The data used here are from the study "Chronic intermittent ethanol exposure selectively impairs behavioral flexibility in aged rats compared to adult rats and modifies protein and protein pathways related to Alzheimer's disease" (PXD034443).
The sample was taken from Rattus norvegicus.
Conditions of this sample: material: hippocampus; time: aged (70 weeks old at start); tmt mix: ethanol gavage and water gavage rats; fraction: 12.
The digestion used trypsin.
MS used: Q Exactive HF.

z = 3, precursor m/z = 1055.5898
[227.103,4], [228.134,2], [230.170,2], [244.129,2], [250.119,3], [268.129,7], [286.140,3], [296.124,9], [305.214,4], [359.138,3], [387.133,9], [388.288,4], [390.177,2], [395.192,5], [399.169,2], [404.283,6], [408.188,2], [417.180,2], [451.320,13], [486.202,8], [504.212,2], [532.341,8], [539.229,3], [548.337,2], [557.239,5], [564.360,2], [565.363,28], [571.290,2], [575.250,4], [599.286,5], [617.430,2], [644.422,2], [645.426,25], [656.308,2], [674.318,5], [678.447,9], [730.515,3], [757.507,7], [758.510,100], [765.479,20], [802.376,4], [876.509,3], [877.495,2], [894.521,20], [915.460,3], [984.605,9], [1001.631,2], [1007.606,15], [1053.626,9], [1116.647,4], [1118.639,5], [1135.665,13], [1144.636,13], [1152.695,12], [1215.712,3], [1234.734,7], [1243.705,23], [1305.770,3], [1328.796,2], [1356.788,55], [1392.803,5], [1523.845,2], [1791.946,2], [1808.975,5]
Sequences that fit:
#1 (tmtpro)-VQILPEC(cam)VLPSTMSAVQLESLNK(tmtpro)	99%
Mods: a TMTpro tag on the N-terminus, carbamidomethylation on C7 and a TMTpro tag on K23 | Elemental formula: C127[13C]14H240N30[15N]4O42S2 | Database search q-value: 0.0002 | Order not fixed by the main ion series: P5-E6, P10-T12
Peak assignments: y1 451.320; y2 565.363; y3 678.447; y4 765.479; y5 894.521; y6 1007.606; y7 1135.665; y8 1234.734; y9 1305.770; y10 1392.803; y11 1523.845; y14 1808.975; b1 404.283; b2 532.341; b3 645.426; b4 758.510; b6 984.605; b7 1144.636; b8 1243.705; b9 1356.788; y2-NH3 548.337; y5-H2O 876.509; y5-NH3 877.495; y7-NH3 1118.639; y14-NH3 1791.946; a3 617.430; a4 730.515; a7 1116.647; a8 1215.712; a9 1328.796; internal PE 227.103; internal VQ 228.134; internal PST-H2O 268.129; internal PST 286.140; internal PEC(cam) 387.133; internal PSTM 417.180; internal PEC(cam)V 486.202; internal PSTMS 504.212; internal PSTMSA 575.250; internal PEC(cam)VL 599.286; cleaved tag 305.214